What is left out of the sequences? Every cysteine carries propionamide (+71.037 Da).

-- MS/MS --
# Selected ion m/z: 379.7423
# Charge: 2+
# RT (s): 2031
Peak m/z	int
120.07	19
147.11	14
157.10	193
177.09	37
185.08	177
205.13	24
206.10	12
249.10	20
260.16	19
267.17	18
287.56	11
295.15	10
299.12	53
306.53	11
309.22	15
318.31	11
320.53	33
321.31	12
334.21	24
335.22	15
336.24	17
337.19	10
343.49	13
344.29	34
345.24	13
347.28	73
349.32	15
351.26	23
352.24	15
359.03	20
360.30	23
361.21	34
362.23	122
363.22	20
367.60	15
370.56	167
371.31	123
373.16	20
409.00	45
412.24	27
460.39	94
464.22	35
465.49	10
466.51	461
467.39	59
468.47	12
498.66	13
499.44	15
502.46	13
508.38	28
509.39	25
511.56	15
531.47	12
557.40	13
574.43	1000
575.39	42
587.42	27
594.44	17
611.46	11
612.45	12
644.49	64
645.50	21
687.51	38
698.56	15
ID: ALNISLK (prob. 0.99)
Modifications: none | Precursor mass error: +0.3 ppm | Matched intensity: 53% | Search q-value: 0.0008 | Precursor neutral mass: 757.470 Da
Matched peaks: y3 = 347.28; y4 = 460.39; y5 = 574.43; y6 = 687.51; y6^2 = 344.29; b2 = 185.08; b3 = 299.12; b4 = 412.24; a2 = 157.10; precursor-H2O^2 = 370.56; y5 iso1 = 575.39

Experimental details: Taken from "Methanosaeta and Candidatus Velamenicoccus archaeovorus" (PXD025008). Experimental condition: run type: fraction series; organism: Methanosaeta and Candidatus Velamenicoccus archaeovorus (enrichment culture); material: cells; medium: methanogenic medium with limonene as carbon source; extract: 10 000 S pellet (10kS cells); fraction: gel slice 10. Peptides were produced with trypsin as the protease. Fragmentation was carried out by CID, with LTQ Orbitrap Velos as the instrument. MS2 resolution: low (0.5 m/z tolerance).